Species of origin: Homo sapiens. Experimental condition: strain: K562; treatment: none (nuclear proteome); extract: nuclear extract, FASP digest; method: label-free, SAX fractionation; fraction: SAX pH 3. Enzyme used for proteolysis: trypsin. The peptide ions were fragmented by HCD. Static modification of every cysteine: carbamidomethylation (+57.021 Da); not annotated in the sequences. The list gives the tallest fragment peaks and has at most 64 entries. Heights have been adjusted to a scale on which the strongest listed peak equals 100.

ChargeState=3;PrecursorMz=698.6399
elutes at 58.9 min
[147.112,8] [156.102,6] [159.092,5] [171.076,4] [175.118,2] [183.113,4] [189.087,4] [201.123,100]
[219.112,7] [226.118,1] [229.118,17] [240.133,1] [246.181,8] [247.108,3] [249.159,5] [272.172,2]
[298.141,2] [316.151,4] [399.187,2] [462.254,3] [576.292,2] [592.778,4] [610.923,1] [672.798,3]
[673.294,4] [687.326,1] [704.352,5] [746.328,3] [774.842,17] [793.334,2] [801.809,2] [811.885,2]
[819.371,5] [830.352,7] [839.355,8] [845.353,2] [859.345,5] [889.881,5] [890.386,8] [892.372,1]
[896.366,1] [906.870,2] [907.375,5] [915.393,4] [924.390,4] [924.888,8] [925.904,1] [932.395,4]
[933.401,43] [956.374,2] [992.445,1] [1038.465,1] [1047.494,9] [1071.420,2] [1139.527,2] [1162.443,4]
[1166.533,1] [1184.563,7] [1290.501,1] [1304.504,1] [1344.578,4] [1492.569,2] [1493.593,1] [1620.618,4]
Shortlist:
#1 DISTEGFCHLDDQNSEVK (prob. 99%)
Modifications: only the fixed ones
Theoretical neutral mass: 2092.9008 Da
Mass error: -1.4 ppm
Protein: Nucleic acid dioxygenase ALKBH1 (ALKBH1, Q13686)
Precursor neutral mass: 2092.898 Da
Order not shown by the fragments: D1-I2, L10-D11, S15-E16
Assigned peaks:
[147.112,8](y1) [156.102,6](n/a) [159.092,5](n/a) [171.076,4](int(ST-H2O)) [175.118,2](n/a) [183.113,4](n/a) [189.087,4](int(ST)) [201.123,100](a2)
[219.112,7](n/a) [226.118,1](n/a) [229.118,17](b2) [240.133,1](n/a) [246.181,8](y2) [247.108,3](n/a) [249.159,5](n/a) [272.172,2](n/a)
[298.141,2](b3-H2O) [316.151,4](b3) [399.187,2](b4-H2O) [462.254,3](y4) [576.292,2](y5) [592.778,4](y10^2+) [610.923,1](n/a) [672.798,3](y11^2+)
[673.294,4](y11^2+ M+1) [687.326,1](y6-NH3) [704.352,5](y6) [746.328,3](y12^2+) [774.842,17](y13^2+) [793.334,2](n/a) [801.809,2](n/a) [811.885,2](n/a)
[819.371,5](y7) [830.352,7](y14-H2O^2+) [839.355,8](y14^2+) [845.353,2](n/a) [859.345,5](n/a) [889.881,5](y15^2+) [890.386,8](y15^2+ M+1) [892.372,1](n/a)
[896.366,1](n/a) [906.870,2](n/a) [907.375,5](n/a) [915.393,4](n/a) [924.390,4](y16-H2O^2+) [924.888,8](n/a) [925.904,1](n/a) [932.395,4](n/a)
[933.401,43](y16^2+) [956.374,2](n/a) [992.445,1](n/a) [1038.465,1](n/a) [1047.494,9](y9) [1071.420,2](n/a) [1139.527,2](n/a) [1162.443,4](n/a)
[1166.533,1](y10-H2O) [1184.563,7](y10) [1290.501,1](n/a) [1304.504,1](n/a) [1344.578,4](y11) [1492.569,2](n/a) [1493.593,1](n/a) [1620.618,4](n/a)